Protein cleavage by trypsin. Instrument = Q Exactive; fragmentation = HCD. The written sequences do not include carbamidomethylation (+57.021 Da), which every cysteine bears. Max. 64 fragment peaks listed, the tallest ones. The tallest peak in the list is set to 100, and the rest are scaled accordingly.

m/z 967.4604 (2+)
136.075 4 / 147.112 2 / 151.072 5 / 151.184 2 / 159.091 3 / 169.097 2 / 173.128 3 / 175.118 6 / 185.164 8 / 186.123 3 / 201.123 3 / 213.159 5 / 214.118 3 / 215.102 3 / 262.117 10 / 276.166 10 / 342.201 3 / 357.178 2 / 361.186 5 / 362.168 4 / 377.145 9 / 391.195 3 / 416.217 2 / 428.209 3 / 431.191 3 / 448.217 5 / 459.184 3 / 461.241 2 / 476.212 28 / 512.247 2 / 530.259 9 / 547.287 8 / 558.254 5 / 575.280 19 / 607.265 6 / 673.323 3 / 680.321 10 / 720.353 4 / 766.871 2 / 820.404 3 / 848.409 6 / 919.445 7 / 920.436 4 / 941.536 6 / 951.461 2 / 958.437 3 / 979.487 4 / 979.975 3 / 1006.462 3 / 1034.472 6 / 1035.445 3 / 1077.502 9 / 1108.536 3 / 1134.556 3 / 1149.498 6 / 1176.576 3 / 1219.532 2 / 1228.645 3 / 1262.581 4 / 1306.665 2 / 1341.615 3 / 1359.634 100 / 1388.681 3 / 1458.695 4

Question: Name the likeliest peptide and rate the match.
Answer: VDFNVPLN(deam)DAGAITDDTR
Certainty: confident, 99%

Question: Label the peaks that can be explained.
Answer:
y1	175.118
int NV-CO	186.123
int NV	214.118
b2	215.102
int FN	262.117
y2	276.166
int FNV	361.186
b3	362.168
int DFN	377.145
y3	391.195
a4	448.217
b4-NH3	459.184
b4	476.212
a5	547.287
b5-NH3	558.254
b5	575.280
y5	607.265
y13(2+)	680.321
y6	720.353
y8	848.409
y9	919.445
y10	1034.472
y11	1149.498
y12	1262.581
y13-H2O	1341.615
y13	1359.634
y14	1458.695

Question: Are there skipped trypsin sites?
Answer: None were missed.

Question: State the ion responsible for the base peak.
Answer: m/z 1359.634 is due to y13, that is, the last 13 residues (PLNDAGAITDDTR), charge 1+.

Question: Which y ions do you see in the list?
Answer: y1, y2, y3, y5, y6, y8, y9, y10, y11, y12, y13 and y14.